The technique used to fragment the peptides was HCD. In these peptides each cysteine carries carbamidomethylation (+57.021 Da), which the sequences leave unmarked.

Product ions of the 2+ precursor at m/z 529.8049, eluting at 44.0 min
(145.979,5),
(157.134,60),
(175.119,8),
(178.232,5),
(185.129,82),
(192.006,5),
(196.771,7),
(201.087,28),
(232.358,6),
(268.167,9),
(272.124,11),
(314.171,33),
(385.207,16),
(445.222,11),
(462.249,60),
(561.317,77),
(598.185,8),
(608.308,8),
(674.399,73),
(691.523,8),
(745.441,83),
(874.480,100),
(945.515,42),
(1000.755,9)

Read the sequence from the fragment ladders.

In neutral form, the 2+ precursor at m/z 529.8049 has a mass of 1057.595 Da.

Here is the y series, read from the C-terminus and starting from water plus a proton (19.018):
y1 175.119: +156.101 = R
y3 462.249: +287.130 = a gap (could be M + R, or T + W, in either order)
y4 561.317: +99.068 = V
y5 674.399: +113.082 = L/I
y6 745.441: +71.042 = A
y7 874.480: +129.039 = E
y8 945.515: +71.035 = A
From the final y ion to the full peptide (MH+): 113.09 = L/I

Beginning at a proton (1.007), read the b ions from the N-terminus:
b2 185.129: +184.122 = a gap (could be A + L/I, in either order)
b3 314.171: +129.042 = E
b4 385.207: +71.036 = A

What the steps support is LAEALV[287.130 Da]R; they leave the rest open. L is written for L/I.

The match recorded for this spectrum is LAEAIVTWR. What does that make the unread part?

Gap 287.130 -> TW (287.127)
Total: 1057.592 Da calculated, 1057.595 Da from the precursor.

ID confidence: firm
Matched peaks: a2 (157.134), y1 (175.119), b2 (185.129), int(AE) (201.087), int(AEA) (272.124), b3 (314.171), b4 (385.207), y3-NH3 (445.222), y3 (462.249), y4 (561.317), y5 (674.399), y6 (745.441), y7 (874.480), y8 (945.515)